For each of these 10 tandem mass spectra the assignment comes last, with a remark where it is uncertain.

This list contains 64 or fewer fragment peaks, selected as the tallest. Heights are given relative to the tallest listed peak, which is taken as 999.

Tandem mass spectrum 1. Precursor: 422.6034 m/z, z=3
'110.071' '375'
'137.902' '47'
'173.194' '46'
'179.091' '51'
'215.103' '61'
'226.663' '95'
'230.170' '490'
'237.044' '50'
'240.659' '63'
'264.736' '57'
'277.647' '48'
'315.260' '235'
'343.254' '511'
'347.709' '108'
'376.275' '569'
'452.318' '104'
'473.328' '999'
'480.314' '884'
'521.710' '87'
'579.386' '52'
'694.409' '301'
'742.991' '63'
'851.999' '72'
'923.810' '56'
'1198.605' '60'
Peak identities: 376.275 = y1+, 473.328 = y2+, 480.314 = b2+, 240.659 = b2++, 579.386 = b3+, 452.318 = a2+, 215.103 = int(VD), 110.071 = immonium H, 230.170 = whole tag
Rank 1: (+229.16)-HIVVDPK(+229.16) [very weak]; else (+229.16)-HIVDVPK(+229.16) [very weak]
Measured neutral mass: 1264.788 Da

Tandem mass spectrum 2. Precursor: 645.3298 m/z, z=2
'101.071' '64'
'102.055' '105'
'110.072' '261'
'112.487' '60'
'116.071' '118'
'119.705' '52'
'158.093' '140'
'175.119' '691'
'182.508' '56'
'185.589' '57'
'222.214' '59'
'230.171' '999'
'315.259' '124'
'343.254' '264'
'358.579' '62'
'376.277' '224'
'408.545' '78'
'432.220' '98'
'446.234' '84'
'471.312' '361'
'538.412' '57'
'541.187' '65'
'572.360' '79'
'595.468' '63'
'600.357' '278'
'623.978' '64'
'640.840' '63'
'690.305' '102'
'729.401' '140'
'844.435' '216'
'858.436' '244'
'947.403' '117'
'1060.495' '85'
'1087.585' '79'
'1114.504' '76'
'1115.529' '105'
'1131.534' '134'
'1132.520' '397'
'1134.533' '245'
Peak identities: 175.119 = y1+, 432.220 = y3+, 690.305 = y5+, 947.403 = y7+, 343.254 = b1+, 471.312 = b2+, 600.357 = b3+, 729.401 = b4+, 858.436 = b5+, 1115.529 = b7+, 158.093 = y1-NH3+, 315.259 = a1+, 572.360 = a3+, 101.071 = immonium Q, 102.055 = immonium E, 230.171 = whole tag
Rank 1: (+229.16)-LQEEEQER [moderate]
Measured neutral mass: 1288.645 Da

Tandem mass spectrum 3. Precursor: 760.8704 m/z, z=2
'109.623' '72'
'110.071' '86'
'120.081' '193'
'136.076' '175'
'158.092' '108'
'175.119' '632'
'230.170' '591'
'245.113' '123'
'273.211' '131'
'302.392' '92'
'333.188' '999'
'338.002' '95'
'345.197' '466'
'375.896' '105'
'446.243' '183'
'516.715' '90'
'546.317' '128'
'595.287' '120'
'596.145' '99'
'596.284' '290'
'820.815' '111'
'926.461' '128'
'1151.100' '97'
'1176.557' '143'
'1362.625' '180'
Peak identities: none
Rank 1: unassigned
Measured neutral mass: 1519.726 Da

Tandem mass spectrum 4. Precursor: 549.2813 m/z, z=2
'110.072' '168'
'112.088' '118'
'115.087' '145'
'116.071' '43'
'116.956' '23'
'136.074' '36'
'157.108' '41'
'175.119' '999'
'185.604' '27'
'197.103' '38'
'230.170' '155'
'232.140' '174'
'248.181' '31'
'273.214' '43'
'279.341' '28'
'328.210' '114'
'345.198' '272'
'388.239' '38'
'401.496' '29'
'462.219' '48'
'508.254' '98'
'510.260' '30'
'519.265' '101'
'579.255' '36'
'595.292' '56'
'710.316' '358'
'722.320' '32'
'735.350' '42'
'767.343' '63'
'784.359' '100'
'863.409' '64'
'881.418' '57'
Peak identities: 175.119 = y1+, 388.239 = y3+, 345.198 = b1+, 508.254 = b2+, 595.292 = b3+, 710.316 = b4+, 767.343 = b5+, 462.219 = b6++, 157.108 = y1-H2O+, 735.350 = y6-H2O+, 112.088 = immonium R-NH3, 136.074 = immonium Y, 230.170 = whole tag
Rank 1: (+229.16)-DYSDGRR [moderate]
Measured neutral mass: 1096.548 Da

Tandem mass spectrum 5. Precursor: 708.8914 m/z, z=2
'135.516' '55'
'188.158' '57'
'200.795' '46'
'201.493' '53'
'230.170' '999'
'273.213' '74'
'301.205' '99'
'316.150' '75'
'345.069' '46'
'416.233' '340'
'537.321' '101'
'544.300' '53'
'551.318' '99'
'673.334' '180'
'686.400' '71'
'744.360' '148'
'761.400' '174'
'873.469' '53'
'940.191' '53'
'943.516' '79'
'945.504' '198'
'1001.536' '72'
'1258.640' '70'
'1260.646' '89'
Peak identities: 316.150 = y3+, 1001.536 = y8+, 301.205 = b1+, 416.233 = b2+, 544.300 = b4+, 673.334 = b5+, 744.360 = b6+, 551.318 = b7++, 273.213 = a1+, 230.170 = whole tag
Rank 1: (+229.16)-ADGAEAK(+229.16)PAE [strong]
Elemental formula: C55[13C]8H103N13[15N]2O21
Precursor error: +1.4 ppm
Matched intensity: 65%
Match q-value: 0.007
Protein match: Myosin-9 (MYH9, P35579)
Measured neutral mass: 1415.768 Da

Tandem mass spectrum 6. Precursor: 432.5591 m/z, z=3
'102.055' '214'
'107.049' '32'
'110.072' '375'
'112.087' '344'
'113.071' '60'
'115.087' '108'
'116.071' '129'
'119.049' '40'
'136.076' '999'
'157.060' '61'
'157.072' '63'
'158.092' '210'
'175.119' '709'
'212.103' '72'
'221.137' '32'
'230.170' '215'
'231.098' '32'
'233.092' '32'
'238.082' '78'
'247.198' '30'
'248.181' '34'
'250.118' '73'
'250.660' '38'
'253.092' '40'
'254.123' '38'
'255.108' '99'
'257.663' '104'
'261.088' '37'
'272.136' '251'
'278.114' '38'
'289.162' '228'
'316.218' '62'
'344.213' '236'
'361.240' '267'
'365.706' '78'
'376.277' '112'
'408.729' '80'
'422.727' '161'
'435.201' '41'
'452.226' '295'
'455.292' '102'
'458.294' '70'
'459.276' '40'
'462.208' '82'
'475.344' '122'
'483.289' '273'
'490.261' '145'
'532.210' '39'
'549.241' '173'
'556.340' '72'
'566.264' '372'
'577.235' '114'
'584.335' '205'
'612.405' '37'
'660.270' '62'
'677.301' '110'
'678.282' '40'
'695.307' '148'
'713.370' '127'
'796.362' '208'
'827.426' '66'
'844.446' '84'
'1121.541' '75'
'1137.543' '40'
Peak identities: 175.119 = y1+, 289.162 = y2+, 452.226 = y3+, 566.264 = y4+, 695.307 = y5+, 796.362 = y6+, 344.213 = b1+, 250.660 = b2++, 365.706 = b4++, 844.446 = b5+, 422.727 = b5++, 1121.541 = b7+, 158.092 = y1-NH3+, 272.136 = y2-NH3+, 435.201 = y3-NH3+, 549.241 = y4-NH3+, 677.301 = y5-H2O+, 678.282 = y5-NH3+, 483.289 = b2-NH3+, 584.335 = b3-NH3+, 713.370 = b4-NH3+, 827.426 = b5-NH3+, 316.218 = a1+, 231.098 = int(TE), 250.118 = int(NY-CO), 278.114 = int(NY), 102.055 = immonium E, 112.087 = immonium R-NH3, 136.076 = immonium Y, 230.170 = whole tag
Rank 1: (+229.16)-NRTENYNR [very strong]
Elemental formula: C50[13C]4H87N18[15N]O18
Precursor error: -2.0 ppm
Matched intensity: 68%
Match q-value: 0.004
Protein match: Serine/threonine-protein kinase RIO2 (RIOK2, Q9BVS4)
Measured neutral mass: 1294.655 Da

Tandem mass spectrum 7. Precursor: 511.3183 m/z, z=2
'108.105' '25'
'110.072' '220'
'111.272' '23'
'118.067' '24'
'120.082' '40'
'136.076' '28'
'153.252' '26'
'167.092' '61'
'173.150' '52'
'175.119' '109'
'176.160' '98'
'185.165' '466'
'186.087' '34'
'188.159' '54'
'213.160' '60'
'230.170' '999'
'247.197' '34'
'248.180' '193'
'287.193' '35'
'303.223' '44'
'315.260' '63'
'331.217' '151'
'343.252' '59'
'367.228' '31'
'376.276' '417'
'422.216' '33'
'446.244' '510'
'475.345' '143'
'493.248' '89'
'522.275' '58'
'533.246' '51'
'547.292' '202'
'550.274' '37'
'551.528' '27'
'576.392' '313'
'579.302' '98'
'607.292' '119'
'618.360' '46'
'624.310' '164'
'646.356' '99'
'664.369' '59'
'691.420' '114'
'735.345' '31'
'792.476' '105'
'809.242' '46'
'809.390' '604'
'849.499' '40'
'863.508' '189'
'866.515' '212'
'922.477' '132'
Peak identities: none
Rank 1: unidentified
Measured neutral mass: 1020.622 Da

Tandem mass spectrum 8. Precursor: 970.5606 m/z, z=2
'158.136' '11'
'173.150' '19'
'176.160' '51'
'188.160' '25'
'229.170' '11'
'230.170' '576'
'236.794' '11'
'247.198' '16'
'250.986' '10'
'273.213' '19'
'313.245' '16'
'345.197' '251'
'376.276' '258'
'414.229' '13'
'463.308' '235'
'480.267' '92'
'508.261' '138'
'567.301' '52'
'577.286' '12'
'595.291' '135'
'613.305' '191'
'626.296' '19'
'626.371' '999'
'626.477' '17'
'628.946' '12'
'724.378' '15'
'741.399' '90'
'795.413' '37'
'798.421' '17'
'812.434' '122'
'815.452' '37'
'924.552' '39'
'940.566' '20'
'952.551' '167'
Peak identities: none
Rank 1: unassigned
Measured neutral mass: 1939.107 Da

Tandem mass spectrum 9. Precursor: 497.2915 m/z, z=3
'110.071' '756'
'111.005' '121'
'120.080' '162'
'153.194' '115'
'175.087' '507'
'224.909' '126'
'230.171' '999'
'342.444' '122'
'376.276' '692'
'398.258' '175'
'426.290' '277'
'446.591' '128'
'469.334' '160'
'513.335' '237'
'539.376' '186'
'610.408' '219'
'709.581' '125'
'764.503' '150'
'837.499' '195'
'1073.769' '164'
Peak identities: none
Rank 1: none found
Measured neutral mass: 1488.853 Da

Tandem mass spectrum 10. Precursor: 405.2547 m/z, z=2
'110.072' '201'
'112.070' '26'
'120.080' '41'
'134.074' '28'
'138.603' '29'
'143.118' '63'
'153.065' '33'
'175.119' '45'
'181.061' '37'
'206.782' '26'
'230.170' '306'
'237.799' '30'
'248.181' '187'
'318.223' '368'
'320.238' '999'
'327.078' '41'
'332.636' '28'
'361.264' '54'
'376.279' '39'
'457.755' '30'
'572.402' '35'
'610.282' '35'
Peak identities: none
Rank 1: unidentified
Measured neutral mass: 808.495 Da

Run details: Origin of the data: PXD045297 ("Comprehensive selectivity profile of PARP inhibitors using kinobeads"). Material from Homo sapiens was analysed. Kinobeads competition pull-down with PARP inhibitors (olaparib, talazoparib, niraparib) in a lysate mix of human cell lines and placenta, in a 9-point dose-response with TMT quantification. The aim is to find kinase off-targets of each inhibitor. The enzyme used for digestion was trypsin.